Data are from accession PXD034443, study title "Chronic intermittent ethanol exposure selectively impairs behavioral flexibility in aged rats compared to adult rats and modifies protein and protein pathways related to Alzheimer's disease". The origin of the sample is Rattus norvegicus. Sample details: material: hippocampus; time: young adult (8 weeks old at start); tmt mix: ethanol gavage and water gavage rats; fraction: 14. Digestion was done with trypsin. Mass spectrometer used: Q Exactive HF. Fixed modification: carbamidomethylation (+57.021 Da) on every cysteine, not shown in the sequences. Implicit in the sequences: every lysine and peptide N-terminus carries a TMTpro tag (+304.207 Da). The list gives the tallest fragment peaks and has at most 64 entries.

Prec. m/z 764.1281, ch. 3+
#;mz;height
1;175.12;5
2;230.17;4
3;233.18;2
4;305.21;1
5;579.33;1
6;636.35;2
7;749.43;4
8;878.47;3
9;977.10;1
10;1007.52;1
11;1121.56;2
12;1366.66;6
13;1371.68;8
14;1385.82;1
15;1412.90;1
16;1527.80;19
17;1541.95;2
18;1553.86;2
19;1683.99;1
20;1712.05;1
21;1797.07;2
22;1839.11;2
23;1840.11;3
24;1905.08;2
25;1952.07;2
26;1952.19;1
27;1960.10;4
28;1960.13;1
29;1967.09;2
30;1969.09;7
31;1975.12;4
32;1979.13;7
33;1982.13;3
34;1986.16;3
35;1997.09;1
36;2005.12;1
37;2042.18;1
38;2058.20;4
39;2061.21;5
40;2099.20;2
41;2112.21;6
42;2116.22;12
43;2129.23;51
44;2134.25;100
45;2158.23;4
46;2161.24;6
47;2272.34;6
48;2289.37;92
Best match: KKNEELGQLYR
How sure: 90%
Close rivals: none in contention
Modifications: only the fixed ones | Calculated monoisotopic mass: 2289.3627 Da | Precursor error: -0.1 ppm | Intensity explained: 7% | Bonds covered: 10 of 10 | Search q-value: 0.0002 | Species: Rattus norvegicus | Measured neutral mass: 2289.362 Da | Order not shown by the fragments: none
Ion assignments: 175.12 (y1), 579.33 (y4), 636.35 (y5), 749.43 (y6), 878.47 (y7), 1007.52 (y8), 1121.56 (y9), 1553.86 (y10), 1412.90 (b4), 1541.95 (b5), 1712.05 (b7), 1840.11 (b8), 977.10 (b9++), 305.21 (cleaved tag)